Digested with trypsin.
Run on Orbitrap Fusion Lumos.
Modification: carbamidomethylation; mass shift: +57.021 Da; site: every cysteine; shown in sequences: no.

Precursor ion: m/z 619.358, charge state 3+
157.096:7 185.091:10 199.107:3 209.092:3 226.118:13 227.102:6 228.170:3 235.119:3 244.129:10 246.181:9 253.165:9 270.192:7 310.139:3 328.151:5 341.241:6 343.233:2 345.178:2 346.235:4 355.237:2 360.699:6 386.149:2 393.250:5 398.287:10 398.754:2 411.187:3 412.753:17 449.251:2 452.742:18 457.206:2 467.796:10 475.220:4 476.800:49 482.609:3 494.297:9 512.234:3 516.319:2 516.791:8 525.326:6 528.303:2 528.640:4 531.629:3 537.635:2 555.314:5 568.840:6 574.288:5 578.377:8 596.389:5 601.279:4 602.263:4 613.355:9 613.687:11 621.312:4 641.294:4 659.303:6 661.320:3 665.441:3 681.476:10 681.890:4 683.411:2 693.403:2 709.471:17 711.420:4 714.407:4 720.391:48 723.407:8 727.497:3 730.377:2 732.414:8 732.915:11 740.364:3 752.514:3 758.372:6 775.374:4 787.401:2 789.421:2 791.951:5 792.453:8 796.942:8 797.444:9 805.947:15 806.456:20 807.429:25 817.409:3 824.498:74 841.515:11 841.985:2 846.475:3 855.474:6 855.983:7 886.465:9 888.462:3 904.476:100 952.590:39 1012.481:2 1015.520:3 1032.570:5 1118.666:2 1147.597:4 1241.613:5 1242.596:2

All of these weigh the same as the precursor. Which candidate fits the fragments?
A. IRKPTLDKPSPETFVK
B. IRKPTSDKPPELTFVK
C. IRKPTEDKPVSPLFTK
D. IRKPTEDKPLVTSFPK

A fits best. Series b and y, matched ions: 26 for A, 11 for B, 4 for C and 4 for D.

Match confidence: confident, 99%
Labelled peaks: [(157.096, "int PS-CO"), (185.091, "int PS"), (199.107, "int PT"), (209.092, "int PE-H2O"), (227.102, "int PE"), (228.170, "y2-H2O"), (244.129, "int DK"), (246.181, "y2"), (253.165, "b2-NH3"), (270.192, "b2"), (310.139, "int PET-H2O"), (328.151, "int PET"), (346.235, "b6-H2O^2"), (355.237, "b6^2"), (360.699, "y6^2"), (393.250, "y3"), (398.287, "b3"), (411.187, "int PSPE"), (412.753, "b7^2"), (452.742, "y8^2"), (467.796, "b8-H2O^2"), (475.220, "int PETF"), (476.800, "b8^2"), (494.297, "y4"), (512.234, "int PSPET"), (516.319, "b9-H2O^2"), (516.791, "y9^2"), (525.326, "b9^2"), (555.314, "int PTLDK"), (568.840, "b10^2"), (574.288, "int PETFV"), (578.377, "b5-H2O"), (596.389, "b5"), (613.355, "parent-H2O^3"), (613.687, "parent-NH3^3"), (659.303, "int PSPETF"), (681.476, "a6"), (681.890, "b12^2"), (709.471, "b6"), (720.391, "y6"), (723.407, "b13-H2O^2"), (732.414, "b13^2"), (732.915, "b13^2 isotope"), (796.942, "b14-H2O^2"), (797.444, "b14-H2O^2 isotope"), (805.947, "b14^2"), (806.456, "b14^2 isotope"), (807.429, "y7"), (824.498, "b7"), (846.475, "b15-H2O^2"), (855.474, "b15^2"), (855.983, "b15^2 isotope"), (886.465, "y8-H2O"), (904.476, "y8"), (952.590, "b8"), (1032.570, "y9"), (1118.666, "b10-H2O"), (1147.597, "y10")]